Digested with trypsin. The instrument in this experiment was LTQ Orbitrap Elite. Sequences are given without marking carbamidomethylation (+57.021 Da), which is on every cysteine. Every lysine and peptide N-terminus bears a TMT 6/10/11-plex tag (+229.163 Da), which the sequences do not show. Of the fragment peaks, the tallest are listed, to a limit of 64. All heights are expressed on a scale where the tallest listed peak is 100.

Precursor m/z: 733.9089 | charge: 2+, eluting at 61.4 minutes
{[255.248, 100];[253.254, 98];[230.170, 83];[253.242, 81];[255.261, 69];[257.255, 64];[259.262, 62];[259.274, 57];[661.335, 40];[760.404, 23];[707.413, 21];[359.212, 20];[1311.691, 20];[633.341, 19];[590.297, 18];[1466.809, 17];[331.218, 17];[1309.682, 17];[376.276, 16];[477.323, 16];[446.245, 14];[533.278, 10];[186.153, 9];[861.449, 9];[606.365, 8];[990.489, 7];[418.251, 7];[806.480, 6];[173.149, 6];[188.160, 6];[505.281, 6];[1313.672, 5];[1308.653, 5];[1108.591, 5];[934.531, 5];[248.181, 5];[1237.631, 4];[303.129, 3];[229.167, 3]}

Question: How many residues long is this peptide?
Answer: Residues: 10.

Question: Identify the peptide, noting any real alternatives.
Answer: ESSGAVTETK
Reliability: 0.99

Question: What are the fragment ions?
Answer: 376.276 is y1+, 477.323 is y2+, 606.365 is y3+, 707.413 is y4+, 806.480 is y5+, 934.531 is y7+, 359.212 is b1+, 446.245 is b2+, 533.278 is b3+, 590.297 is b4+, 661.335 is b5+, 760.404 is b6+, 861.449 is b7+, 990.489 is b8+, 331.218 is a1+, 418.251 is a2+, 505.281 is a3+, 633.341 is a5+, 1466.809 is prec+, 303.129 is int. SSGA, 230.170 is whole tag

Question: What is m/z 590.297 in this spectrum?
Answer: m/z 590.297 represents b4+, namely the first 4 residues (ESSG), charge 1+.

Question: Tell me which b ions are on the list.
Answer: b1, b2, b3, b4, b5, b6, b7 and b8.

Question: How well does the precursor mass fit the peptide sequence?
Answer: The theoretical m/z is 733.9088, which gives an error of +0.2 ppm.